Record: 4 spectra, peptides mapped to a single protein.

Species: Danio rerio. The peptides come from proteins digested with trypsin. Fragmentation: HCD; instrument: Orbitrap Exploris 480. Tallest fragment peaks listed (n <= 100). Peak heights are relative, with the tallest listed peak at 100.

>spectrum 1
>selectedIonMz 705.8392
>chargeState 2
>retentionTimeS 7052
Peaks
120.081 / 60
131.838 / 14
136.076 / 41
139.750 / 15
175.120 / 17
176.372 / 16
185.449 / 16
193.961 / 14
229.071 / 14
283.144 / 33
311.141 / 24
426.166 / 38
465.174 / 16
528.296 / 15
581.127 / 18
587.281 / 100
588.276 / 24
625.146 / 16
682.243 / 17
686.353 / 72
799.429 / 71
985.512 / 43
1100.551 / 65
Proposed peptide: FYDWLVPEGER
Estimated confidence: secure, 99%
Assigned peaks:
mz,ion
587.281,y5+
686.353,y6+
799.429,y7+
1100.551,y9+
120.081,F immonium
985.512,y8+
136.076,Y immonium
426.166,b3+
283.144,a2+
311.141,b2+
175.120,y1+

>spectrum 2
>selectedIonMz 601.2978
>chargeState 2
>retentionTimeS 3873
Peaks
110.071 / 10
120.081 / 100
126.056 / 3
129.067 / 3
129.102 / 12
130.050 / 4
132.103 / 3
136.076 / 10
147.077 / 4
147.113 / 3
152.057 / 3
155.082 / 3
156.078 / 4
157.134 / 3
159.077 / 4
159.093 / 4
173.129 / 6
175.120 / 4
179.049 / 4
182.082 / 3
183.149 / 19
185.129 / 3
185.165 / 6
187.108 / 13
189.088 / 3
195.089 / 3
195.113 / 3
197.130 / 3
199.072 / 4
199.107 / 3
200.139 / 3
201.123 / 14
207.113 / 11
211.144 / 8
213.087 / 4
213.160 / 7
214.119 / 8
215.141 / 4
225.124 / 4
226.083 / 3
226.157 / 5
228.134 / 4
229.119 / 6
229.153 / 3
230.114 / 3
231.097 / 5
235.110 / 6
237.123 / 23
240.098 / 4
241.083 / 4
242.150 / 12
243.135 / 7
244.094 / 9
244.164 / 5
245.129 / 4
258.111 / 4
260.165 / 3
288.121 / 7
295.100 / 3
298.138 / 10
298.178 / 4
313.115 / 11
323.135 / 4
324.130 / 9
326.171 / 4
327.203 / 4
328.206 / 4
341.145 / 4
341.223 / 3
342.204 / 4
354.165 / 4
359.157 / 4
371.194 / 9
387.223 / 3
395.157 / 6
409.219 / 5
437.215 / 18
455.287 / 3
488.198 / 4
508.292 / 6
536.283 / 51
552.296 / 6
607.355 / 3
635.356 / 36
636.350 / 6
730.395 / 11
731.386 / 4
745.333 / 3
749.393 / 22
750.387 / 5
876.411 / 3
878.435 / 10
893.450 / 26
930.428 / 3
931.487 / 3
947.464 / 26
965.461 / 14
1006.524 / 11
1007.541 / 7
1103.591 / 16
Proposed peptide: HGEIVVNESFA
Estimated confidence: secure, 99%
Assigned peaks:
mz,ion
120.081,F immonium
536.283,b5+
635.356,b6+
947.464,b9-H2O+
237.123,y2+
749.393,b7+
437.215,b4+
965.461,b9+
878.435,b8+
110.071,H immonium
324.130,b3+
508.292,a5+
409.219,a4+
342.204,int(EIV)
731.386,b7-H2O+
195.089,b2+
607.355,a6+

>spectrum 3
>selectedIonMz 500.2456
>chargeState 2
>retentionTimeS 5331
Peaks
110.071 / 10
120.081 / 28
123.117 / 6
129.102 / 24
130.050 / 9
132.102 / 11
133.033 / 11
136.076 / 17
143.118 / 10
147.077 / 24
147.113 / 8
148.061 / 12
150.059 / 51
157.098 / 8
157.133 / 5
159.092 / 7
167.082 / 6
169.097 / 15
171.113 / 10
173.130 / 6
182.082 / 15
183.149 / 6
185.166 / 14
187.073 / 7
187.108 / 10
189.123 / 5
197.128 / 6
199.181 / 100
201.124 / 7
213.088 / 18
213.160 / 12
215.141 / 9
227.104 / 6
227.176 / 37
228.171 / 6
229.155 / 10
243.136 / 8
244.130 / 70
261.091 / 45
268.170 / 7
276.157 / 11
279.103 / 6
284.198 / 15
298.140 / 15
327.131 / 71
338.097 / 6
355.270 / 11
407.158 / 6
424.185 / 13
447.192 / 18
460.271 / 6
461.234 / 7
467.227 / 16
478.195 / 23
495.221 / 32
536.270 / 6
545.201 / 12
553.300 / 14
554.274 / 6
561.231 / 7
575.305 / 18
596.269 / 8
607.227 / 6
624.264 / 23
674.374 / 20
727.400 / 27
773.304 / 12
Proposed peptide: LIPDNPAEM
Estimated confidence: secure, 98%
Assigned peaks:
mz,ion
199.181,a2+
327.131,int(PDN)
150.059,y1+
261.091,y2-H2O+
227.176,b2+
495.221,int(PDNPA)
624.264,int(PDNPAE)
447.192,y4+
298.140,int(PAE)
553.300,b5+
424.185,int(PDNP)
773.304,y7+
561.231,y5+
279.103,y2+
536.270,b5-NH3+

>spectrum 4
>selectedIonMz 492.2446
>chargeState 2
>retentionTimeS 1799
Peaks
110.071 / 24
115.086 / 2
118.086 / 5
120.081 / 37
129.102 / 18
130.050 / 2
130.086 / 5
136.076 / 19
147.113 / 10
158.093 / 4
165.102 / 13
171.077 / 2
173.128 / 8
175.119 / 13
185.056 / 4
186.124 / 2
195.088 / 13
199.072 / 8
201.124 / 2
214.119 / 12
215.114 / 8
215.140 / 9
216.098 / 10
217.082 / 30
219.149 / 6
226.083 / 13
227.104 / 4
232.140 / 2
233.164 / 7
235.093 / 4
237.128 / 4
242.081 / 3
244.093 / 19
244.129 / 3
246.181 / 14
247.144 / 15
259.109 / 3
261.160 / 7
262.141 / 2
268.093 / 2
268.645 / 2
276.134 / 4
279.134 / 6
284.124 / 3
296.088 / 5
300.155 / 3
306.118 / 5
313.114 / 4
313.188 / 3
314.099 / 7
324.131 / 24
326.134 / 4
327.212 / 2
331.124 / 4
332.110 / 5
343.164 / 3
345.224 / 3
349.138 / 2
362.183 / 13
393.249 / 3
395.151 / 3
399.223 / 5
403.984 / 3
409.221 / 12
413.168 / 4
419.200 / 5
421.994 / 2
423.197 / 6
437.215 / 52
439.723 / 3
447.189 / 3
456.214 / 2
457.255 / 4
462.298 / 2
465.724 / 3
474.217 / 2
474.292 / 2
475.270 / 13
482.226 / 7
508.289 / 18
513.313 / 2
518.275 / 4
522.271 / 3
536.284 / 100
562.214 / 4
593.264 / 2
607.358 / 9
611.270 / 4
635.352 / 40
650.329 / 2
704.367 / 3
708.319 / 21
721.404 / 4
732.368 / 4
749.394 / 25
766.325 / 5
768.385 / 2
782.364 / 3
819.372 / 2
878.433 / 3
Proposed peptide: HGEIVVNES
Estimated confidence: secure, 99%
Assigned peaks:
mz,ion
536.284,b5+
437.215,b4+
635.352,b6+
217.082,y2-H2O+
749.394,b7+
324.131,b3+
110.071,H immonium
244.093,int(NE)
508.289,a5+
195.088,b2+
226.083,int(NE-H2O)
409.221,a4+
214.119,int(VN)
216.098,int(NE-CO)
607.358,a6+
399.223,int(GEIV)
306.118,b3-H2O+
419.200,b4-H2O+
332.110,y3-NH3+
518.275,b5-H2O+
732.368,b7-NH3+
721.404,a7+
235.093,y2+
331.124,y3-H2O+
300.155,int(GEI)
313.188,int(VVN)
343.164,int(VNE)
878.433,b8+
439.723,b8++
349.138,y3+
268.645,b5++
186.124,int(VN-CO)

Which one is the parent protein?
Glutathione S-transferase rho (gstr, Q1L907).

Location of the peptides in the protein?
HGEIVVNES (62-70), HGEIVVNESFA (62-72), LIPDNPAEM (88-96), FYDWLVPEGER (118-128).

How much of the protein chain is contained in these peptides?
Coverage = 31/226 residues = 14%.